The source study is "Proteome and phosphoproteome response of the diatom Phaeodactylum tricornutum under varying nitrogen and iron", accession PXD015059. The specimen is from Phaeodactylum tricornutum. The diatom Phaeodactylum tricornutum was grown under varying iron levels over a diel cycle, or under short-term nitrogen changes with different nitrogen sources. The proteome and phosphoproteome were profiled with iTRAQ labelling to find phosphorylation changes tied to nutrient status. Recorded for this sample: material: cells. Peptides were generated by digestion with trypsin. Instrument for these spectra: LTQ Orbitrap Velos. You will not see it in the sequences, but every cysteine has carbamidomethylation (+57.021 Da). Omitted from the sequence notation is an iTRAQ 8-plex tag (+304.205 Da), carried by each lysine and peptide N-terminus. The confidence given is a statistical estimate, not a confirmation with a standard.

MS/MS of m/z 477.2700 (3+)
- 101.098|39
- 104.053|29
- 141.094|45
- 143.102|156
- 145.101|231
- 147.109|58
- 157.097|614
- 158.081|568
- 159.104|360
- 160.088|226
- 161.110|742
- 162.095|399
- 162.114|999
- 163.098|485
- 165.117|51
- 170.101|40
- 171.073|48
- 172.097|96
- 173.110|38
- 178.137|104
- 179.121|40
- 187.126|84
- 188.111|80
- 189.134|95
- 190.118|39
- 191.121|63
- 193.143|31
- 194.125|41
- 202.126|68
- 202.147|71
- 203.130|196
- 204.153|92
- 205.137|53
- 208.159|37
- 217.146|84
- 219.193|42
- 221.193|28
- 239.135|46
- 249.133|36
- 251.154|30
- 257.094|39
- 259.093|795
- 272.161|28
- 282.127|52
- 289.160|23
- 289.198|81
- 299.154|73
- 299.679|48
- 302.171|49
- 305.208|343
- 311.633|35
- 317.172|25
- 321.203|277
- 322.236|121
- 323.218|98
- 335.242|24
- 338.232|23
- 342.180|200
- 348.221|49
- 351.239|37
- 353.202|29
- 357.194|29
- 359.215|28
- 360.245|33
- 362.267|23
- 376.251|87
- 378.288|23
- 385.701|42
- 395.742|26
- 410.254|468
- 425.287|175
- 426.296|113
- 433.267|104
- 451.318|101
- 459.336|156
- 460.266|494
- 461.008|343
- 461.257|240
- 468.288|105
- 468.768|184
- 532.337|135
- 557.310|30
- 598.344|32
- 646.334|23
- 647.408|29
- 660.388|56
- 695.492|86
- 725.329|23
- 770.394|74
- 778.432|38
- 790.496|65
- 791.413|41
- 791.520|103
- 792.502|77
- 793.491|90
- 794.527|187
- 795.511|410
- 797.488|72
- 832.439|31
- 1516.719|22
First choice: AGVQGDM(+15.99)K [85%]
Molecular formula: C46[13C]14H104N16[15N]2O19S
Calculated mass: 1428.7856 Da
Precursor error: +1.8 ppm
Share of listed intensity explained: 8%
Bond coverage: 7 of 7
Neutral mass: 1428.788 Da
Order not shown by the fragments: none
Labelled peaks: 104.053 is Imm-M | 299.679 is y2 2+ | 305.208 is whole tag | 357.194 is y3 2+ | 376.251 is b1 | 385.701 is y4 2+ | 433.267 is b2 | 451.318 is y1 | 532.337 is b3 | 598.344 is y2 | 660.388 is b4 | 770.394 is y4 | 832.439 is b6